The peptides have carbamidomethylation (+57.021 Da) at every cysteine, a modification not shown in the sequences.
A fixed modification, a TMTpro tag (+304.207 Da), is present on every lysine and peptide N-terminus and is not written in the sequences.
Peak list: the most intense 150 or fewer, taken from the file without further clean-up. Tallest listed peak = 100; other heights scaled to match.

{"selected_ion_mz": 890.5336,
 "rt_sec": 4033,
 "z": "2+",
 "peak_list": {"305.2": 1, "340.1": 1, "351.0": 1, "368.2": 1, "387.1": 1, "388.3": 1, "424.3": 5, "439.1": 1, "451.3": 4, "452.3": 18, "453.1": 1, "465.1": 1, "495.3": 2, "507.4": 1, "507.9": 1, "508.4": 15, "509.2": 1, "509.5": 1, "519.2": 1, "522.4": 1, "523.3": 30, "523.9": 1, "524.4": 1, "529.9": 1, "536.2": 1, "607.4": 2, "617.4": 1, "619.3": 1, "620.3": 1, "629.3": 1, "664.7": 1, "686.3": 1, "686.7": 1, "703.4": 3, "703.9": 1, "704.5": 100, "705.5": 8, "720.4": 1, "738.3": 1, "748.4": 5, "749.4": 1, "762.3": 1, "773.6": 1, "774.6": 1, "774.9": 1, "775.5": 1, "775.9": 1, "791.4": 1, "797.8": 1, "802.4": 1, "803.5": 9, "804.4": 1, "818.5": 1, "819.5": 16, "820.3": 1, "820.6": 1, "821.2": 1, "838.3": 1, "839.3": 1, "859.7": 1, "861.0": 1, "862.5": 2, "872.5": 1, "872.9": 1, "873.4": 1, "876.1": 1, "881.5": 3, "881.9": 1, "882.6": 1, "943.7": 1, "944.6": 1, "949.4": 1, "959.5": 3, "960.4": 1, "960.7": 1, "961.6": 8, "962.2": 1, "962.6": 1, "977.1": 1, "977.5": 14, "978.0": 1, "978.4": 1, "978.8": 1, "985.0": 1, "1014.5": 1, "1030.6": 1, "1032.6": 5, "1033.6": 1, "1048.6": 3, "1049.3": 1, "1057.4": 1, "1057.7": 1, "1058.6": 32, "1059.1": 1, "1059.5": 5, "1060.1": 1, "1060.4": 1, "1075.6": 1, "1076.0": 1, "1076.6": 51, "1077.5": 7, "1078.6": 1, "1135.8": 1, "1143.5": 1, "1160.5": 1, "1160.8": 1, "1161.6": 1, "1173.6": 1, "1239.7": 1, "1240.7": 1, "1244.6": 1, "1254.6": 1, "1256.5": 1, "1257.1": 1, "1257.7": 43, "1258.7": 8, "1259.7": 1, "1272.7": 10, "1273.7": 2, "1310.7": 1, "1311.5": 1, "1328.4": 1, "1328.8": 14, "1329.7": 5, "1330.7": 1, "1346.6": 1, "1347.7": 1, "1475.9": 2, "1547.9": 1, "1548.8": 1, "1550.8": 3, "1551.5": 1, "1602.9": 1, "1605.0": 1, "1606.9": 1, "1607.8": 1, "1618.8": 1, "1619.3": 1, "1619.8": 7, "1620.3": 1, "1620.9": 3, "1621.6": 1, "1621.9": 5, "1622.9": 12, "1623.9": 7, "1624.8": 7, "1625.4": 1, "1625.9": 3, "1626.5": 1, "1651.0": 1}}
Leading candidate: FAPQAASVPVGK
Confidence in the match: very strong, 99%
Chemical formula: C70[13C]14H136N16[15N]4O21 | Monoisotopic mass: 1779.0540 Da | Precursor mass error: -0.8 ppm | Intensity explained: 79% | Backbone bonds with an ion: 9 of 11 | Protein match: Large ribosomal subunit protein uL22 (rplV, A0A291QE21) | Taxon: Streptomyces formicae | Stretches of unproven order: P3-Q4, A6-S7
Fragment annotation:
451.3	y1
508.4	y2
607.4	y3
704.5	y4
803.5	y5
961.6	y7
1032.6	y8
1257.7	y10
1328.8	y11
452.3	b1
523.3	b2
748.4	b4
819.5	b5
977.5	b7
1076.6	b8
1272.7	b10
1329.7	b11
959.5	b7-H2O
1058.6	b8-H2O
424.3	a1
495.3	a2
1048.6	a8
881.5	prec-H2O²⁺
453.1	b1 M+1
509.2	y2 M+1
705.5	y4 M+1
749.4	b4 M+1
804.4	y5 M+1
960.4	b7-H2O M+1
1033.6	y8 M+1
1077.5	b8 M+1
1258.7	y10 M+1
1273.7	b10 M+1
1330.7	b11 M+1

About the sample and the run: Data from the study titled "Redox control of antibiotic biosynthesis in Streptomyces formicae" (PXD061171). The sample was sourced from Streptomyces formicae. The study examines how the formicamycin biosynthetic gene cluster in Streptomyces formicae is regulated by its pathway-specific regulators, including the redox-sensitive MarR-family repressor ForJ. Whole-cell proteomics compared wild type with a forJ deletion mutant grown on solid medium, using TMT16plex multiplexing with high-pH reversed-phase fractionation. Recorded for this sample: material: whole-cell biomass; medium: SFM agar; time: 5 days growth. Peptides were produced with trypsin as the protease. Instrument: Orbitrap Eclipse; fragmentation: CID. MS2 resolution: low (0.5 m/z tolerance).